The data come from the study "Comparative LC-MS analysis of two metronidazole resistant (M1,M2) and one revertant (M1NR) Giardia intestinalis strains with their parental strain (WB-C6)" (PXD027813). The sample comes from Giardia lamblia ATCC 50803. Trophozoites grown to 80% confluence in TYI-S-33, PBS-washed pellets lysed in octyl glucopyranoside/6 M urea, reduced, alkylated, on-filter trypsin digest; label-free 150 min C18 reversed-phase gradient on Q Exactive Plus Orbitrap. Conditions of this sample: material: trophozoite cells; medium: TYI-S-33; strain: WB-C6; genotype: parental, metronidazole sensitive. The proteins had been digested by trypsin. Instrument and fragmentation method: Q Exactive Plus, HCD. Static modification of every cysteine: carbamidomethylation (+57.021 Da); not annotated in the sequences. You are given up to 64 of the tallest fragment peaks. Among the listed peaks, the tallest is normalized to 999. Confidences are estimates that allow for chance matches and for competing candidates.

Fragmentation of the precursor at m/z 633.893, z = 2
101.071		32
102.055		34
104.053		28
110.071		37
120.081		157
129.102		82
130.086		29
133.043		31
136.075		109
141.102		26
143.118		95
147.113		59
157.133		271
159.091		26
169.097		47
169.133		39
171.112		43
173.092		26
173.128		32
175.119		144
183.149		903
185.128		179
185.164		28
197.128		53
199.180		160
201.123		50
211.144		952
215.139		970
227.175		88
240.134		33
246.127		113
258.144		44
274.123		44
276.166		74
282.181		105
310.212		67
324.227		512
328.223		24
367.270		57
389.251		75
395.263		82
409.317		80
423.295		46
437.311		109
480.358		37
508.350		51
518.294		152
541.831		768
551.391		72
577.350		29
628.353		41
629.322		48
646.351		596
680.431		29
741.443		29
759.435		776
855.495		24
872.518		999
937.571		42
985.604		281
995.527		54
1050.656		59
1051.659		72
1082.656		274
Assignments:
* 175.119 = y1
* 276.166 = y2
* 389.251 = y3
* 518.294 = y4
* 646.351 = y5
* 759.435 = y6
* 872.518 = y7
* 985.604 = y8
* 1082.656 = y9
* 541.831 = y9²⁺
* 577.350 = y10²⁺
* 185.128 = b2
* 282.181 = b3
* 395.263 = b4
* 508.350 = b5
* 629.322 = y5-NH3
* 855.495 = y7-NH3
* 157.133 = a2
* 367.270 = a4
* 480.358 = a5
* 141.102 = int AP-CO
* 169.097 = int AP
* 183.149 = int PL-CO
* 197.128 = int IT-H2O
* 199.180 = int LL-CO
* 211.144 = int PL
* 215.139 = int IT
* 227.175 = int LL
* 324.227 = int PLL
* 437.311 = int PLLI
* 101.071 = imm(Q)
* 102.055 = imm(E)
Matches:
* LAPLLIQEITR	99%
Modifications: none
Formula: C58H103N15O16
Explained intensity: 84%
Bond coverage: 10 of 10
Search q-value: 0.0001
From protein: Glycylpeptide N-tetradecanoyltransferase (GL50803_005772, A8B394)
Protein positions: 162-172
Neutral mass: 1265.771 Da
Order not fixed by the main ion series: none